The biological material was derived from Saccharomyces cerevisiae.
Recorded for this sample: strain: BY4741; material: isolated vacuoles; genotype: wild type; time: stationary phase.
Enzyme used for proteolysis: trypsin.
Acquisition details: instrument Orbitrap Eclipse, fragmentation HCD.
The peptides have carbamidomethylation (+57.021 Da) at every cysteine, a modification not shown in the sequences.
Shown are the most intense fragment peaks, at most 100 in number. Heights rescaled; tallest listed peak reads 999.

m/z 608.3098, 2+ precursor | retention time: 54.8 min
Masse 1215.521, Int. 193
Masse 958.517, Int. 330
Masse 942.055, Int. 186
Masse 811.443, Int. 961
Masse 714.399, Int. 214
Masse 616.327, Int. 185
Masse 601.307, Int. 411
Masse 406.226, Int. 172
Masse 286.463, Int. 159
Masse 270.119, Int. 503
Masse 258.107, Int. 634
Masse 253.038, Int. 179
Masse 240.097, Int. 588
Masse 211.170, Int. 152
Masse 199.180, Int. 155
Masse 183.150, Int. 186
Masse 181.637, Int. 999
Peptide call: EQFPLFAIHN, probability 99%
Modified residues: none
Monoisotopic mass: 1214.6084 Da
Precursor error: -2.8 ppm
Share of listed intensity explained: 58%
Cleavages seen: 4 of 9
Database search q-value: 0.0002
Source protein: Protein disulfide-isomerase EUG1 (EUG1, P32474)
Protein's organism: Saccharomyces cerevisiae
Precursor neutral mass: 1214.605 Da
Stretches of unproven order: E1-Q2, P4-L5, F6-I8, H9-N10
Ions assigned:
ion	m/z
y7	811.443
b2	258.107
b2-H2O	240.097
y2	270.119
y5	601.307
y8	958.517
y7++	406.226